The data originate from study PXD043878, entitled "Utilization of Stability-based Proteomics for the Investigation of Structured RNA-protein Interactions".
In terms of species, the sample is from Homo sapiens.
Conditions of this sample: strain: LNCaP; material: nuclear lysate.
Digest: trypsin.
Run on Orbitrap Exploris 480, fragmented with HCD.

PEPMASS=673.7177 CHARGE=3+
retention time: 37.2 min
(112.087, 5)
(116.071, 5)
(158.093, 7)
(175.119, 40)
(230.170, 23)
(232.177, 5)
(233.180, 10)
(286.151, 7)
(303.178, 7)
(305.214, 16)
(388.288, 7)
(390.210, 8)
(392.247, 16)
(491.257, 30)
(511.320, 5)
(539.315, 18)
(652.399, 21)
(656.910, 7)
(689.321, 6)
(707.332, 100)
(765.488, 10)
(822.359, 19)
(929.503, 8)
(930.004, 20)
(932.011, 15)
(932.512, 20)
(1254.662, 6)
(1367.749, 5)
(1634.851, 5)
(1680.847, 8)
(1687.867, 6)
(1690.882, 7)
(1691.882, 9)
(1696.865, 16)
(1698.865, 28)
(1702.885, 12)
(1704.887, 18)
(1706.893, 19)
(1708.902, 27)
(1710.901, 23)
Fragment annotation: 175.119 y1 +R, 303.178 y2 +Q, 390.210 y3 +S, 491.257 y4 +T, 707.332 y6 +SE, 822.359 y7 +D, 1254.662 y8 +K[TMTpro], 1367.749 y9 +L, 392.247 b1 +[TMTpro]-S, 539.315 b2 +F, 652.399 b3 +L, 765.488 b4 +L, 656.910 b6^2 +K[TMTpro]D, 158.093 y1-17, 286.151 y2-17, 689.321 y6-18, 511.320 a2, 112.087 imm(R-17), 305.214 tag ion
Sequences that fit:
1) [TMTpro]-SFLLK[TMTpro]DSETSQR 99%
Chemical formula: C76[13C]14H149N19[15N]4O28
Theoretical neutral mass: 2018.1293 Da
Precursor error: +1.0 ppm
Cleavages seen: 10 of 11
Observed mass: 2018.131 Da